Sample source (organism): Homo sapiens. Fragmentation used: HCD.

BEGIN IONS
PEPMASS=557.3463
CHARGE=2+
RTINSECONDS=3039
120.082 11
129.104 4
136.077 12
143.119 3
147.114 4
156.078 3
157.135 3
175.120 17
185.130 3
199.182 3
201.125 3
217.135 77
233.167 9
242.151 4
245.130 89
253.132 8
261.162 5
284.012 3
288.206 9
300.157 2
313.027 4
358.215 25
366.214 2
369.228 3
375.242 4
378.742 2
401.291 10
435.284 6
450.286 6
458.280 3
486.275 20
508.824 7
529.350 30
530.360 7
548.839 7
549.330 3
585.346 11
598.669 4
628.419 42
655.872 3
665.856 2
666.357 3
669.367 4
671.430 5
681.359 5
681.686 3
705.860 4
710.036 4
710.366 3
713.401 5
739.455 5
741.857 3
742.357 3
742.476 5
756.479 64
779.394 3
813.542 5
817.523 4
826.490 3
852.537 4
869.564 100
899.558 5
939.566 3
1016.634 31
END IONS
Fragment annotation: y7 869.564, b2 245.130, a2 217.135, y6 756.479, y5 628.419, y8 1016.634, y4 529.350, b3 358.215, b4 486.275, y1 175.120, imm. F 120.082, b5 585.346, y3 401.291, internal-FL-CO 233.167, y2 288.206, p-NH3^2 548.839, y8^2 508.824, y7^2 435.284, y6-NH3 739.455, b6 713.401, internal-FL 261.162, internal-LQ 242.151, y7-NH3 852.537, b7 826.490, b8 939.566, a4 458.280, y6^2 378.742
Interpretation: PFLQVQILR (confidence 0.99)
Error: +6.7 ppm